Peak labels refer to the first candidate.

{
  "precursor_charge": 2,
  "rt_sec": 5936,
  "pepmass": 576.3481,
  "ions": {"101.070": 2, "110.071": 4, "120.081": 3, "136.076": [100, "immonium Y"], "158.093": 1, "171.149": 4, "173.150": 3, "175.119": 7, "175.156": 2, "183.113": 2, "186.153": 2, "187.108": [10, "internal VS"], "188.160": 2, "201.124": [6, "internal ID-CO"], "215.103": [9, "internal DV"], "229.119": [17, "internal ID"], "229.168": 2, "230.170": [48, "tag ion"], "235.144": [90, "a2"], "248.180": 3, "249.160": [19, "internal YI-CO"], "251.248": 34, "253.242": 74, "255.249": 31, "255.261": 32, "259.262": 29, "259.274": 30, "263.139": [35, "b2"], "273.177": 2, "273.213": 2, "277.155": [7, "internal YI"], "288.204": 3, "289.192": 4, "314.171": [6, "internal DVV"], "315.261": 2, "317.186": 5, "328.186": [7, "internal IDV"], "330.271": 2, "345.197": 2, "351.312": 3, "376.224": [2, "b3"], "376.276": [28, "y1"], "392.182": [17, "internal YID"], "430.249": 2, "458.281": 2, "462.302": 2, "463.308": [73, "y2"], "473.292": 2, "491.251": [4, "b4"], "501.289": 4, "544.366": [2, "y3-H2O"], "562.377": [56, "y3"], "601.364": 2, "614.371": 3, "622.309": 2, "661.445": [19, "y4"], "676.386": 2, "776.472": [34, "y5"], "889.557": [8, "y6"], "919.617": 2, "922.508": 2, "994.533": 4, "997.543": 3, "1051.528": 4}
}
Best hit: VYIDVVSK[+229.1629]
Est. probability: 99%
Modifications: a TMT 6/10/11-plex tag on K8 | Formula: C51[13C]4H91N10[15N]O15 | Theoretical neutral mass: 1150.6801 Da | Mass error: +1.4 ppm | Cleavages seen: 6 of 7 | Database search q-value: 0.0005

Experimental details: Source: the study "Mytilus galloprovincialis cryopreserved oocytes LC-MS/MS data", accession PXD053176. Derived from Mytilus galloprovincialis. The proteins underwent trypsin digestion. MS/MS acquired on LTQ Orbitrap Elite.